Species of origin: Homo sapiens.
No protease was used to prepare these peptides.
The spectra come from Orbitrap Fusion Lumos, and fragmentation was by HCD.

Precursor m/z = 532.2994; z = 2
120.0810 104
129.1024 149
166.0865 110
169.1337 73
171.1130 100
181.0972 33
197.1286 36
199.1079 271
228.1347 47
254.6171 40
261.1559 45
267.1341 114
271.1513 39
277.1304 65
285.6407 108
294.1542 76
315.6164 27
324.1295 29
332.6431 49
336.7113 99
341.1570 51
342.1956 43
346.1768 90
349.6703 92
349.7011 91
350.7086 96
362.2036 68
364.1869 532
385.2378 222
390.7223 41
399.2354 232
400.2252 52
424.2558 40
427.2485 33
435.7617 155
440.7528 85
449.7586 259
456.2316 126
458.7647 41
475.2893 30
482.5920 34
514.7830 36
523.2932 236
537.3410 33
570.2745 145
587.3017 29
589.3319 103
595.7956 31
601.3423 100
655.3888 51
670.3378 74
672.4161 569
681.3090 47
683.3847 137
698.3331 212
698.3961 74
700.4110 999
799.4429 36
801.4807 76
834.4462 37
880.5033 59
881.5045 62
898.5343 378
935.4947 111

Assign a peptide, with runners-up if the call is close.
KTRTNVPTF
Match confidence: 0.99

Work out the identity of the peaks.
* 166.0865 = y1
* 267.1341 = y2
* 364.1869 = y3
* 834.4462 = y7
* 935.4947 = y8
* 601.3423 = b5
* 700.4110 = b6
* 350.7086 = b6²⁺
* 399.2354 = b7²⁺
* 449.7586 = b8²⁺
* 346.1768 = y3-H2O
* 683.3847 = b6-NH3
* 342.1956 = b6-NH3²⁺
* 390.7223 = b7-NH3²⁺
* 880.5033 = b8-H2O
* 440.7528 = b8-H2O²⁺
* 672.4161 = a6
* 523.2932 = prec-H2O²⁺
* 169.1337 = internal-VP-CO
* 171.1130 = internal-PT-CO
* 181.0972 = internal-PT-H2O
* 197.1286 = internal-VP
* 199.1079 = internal-PT
* 120.0810 = imm. F
* 881.5045 = b8-H2O+i
Another precursor seems to contribute: NRGQNQPVLNITNK, charge 3, m/z 532.63; its peaks: y2 261.1559, b2 271.1513, y3 362.2036, b4 456.2316, y4 475.2893, b5 570.2745, y5 589.3319, b6 698.3331, y7 801.4807, y8 898.5343